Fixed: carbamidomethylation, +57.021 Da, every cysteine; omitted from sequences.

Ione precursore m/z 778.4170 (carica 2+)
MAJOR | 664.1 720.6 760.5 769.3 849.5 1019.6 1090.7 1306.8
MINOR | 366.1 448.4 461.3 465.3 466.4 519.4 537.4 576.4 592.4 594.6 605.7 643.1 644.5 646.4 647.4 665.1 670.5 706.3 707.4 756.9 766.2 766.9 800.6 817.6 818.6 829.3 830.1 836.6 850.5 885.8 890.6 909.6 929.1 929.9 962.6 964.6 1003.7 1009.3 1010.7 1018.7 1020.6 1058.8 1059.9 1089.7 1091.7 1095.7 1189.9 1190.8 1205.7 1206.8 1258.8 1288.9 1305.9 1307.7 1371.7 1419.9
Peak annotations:
448.4,b4-H2O
461.3,y3
466.4,b4
519.4,b5-H2O
537.4,b5
576.4,b6-H2O
592.4,y4
720.6,y5
769.3,p-H2O^2+
836.6,b8
849.5,y6
850.5,y6 isotope
962.6,y7
964.6,b9
1019.6,y8
1020.6,y8 isotope
1090.7,y9
1091.7,y9 isotope
1095.7,b10
1205.7,y10
1206.8,y10 isotope
1258.8,b11
1306.8,y11
1307.7,y11 isotope
1419.9,y12
Candidate peptides:
  K(+8.01)ITDAGIEQMYIR(+10.01) (very strong)
Mods: a heavy SILAC label on K1 and a heavy SILAC label on R13 | Theoretical neutral mass: 1554.8195 Da | Bond coverage: 11 of 12 | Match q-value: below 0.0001 | Neutral mass: 1554.819 Da

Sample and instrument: Sample: Staphylococcus aureus subsp. aureus str. Newman. enzyme=trypsin. Expect fragment mass errors of up to 0.5 m/z.